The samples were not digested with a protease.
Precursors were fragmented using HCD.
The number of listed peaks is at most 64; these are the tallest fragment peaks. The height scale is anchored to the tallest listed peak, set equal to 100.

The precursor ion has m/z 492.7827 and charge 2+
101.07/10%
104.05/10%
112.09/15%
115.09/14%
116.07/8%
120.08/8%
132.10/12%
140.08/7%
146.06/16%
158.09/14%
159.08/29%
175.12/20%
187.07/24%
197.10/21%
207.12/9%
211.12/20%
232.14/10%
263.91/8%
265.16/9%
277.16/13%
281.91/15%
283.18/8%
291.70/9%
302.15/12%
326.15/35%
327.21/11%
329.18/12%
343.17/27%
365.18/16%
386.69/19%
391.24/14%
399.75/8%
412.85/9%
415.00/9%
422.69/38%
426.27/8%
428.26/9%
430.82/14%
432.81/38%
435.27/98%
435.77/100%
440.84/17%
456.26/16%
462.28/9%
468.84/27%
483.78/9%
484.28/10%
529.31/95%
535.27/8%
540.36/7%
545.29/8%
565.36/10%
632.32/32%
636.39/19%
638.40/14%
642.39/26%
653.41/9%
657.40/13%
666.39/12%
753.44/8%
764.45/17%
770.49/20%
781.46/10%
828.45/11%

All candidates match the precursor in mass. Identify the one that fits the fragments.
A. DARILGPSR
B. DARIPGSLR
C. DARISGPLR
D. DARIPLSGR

D
How many b and y ions match? 9 for A, 10 for B, 9 for C and 12 for D.

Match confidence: 99%
What each peak is:
  175.12 y1
  232.14 y2
  529.31 y5
  265.16 y5^2+
  642.39 y6
  399.75 y7^2+
  435.27 y8^2+
  187.07 b2
  343.17 b3
  456.26 b4
  277.16 b5^2+
  666.39 b6
  158.09 y1-NH3
  302.15 y3-NH3
  391.24 y7-NH3^2+
  326.15 b3-NH3
  159.08 a2
  638.40 a6
  483.78 prec-H2O^2+
  112.09 immonium R-NH3
  435.77 y8^2+ M+1